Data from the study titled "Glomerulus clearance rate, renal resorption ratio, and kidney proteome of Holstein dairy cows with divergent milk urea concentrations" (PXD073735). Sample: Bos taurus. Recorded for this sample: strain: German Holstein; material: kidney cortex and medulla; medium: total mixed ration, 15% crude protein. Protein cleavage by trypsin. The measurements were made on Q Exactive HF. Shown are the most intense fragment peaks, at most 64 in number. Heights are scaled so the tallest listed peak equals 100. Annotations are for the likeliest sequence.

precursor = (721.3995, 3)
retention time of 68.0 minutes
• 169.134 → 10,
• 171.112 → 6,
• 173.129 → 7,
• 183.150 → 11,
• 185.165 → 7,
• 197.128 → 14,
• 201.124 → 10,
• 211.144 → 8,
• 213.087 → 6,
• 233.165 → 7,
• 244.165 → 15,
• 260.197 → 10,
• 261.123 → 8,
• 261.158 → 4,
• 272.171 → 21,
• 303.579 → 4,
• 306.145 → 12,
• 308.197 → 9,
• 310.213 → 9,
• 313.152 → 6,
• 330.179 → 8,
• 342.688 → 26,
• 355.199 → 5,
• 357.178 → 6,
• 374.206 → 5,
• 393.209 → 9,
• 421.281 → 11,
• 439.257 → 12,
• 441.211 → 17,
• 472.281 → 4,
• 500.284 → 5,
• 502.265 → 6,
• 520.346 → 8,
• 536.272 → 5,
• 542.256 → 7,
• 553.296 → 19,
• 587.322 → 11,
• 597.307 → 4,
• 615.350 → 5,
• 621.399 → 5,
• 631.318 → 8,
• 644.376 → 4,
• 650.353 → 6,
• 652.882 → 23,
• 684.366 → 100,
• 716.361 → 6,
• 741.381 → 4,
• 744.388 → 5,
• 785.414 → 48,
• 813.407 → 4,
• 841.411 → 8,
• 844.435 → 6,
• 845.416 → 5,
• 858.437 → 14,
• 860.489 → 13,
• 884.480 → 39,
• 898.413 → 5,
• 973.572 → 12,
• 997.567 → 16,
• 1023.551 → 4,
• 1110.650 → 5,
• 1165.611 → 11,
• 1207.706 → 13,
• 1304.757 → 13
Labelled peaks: 244.165 y2+ +PK; 500.284 y4+ +QQ; 684.366 y6+ +PS; 342.688 y6++; 785.414 y7+ +T; 393.209 y7++; 884.480 y8+ +V; 997.567 y9+ +I; 1110.650 y10+ +L; 1207.706 y11+ +P; 1304.757 y12+ +P; 652.882 y12++; 306.145 b3+ +AAY; 502.265 b5+ +PV; 615.350 b6+ +L; 744.388 b7+ +E; 858.437 b8+ +N; 1165.611 b11+ +PPL; 355.199 y3-NH3+; 644.376 y12-NH3++; 841.411 b8-NH3+; 169.134 int PV-CO; 173.129 int VT-CO; 183.150 int PL-CO; 197.128 int PV; 201.124 int VT; 211.144 int PL; 261.123 int YP; 308.197 int PPL; 310.213 int PVL; 313.152 int PSQ; 357.178 int LEN; 421.281 int PPLI; 439.257 int PVLE; 441.211 int PSQQ; 520.346 int PPLIV; 553.296 int PVLEN; 621.399 int PPLIVT; 650.353 int PVLENP
Suggested sequence: AAYPVLENPPLIVTPSQQPK [secure, 99%]
Mods: none
Elemental formula: C100H160N24O29
Monoisotopic mass: 2161.1783 Da
Explained intensity: 76%
Protein: Arginine--tRNA ligase, cytoplasmic (RARS1, A7YW98)
Residues: 90-109
Species: Bos taurus
Precursor neutral mass: 2161.177 Da
Residues the ladder does not order: A1-Y3, P4-V5, P15-S16, P19-K20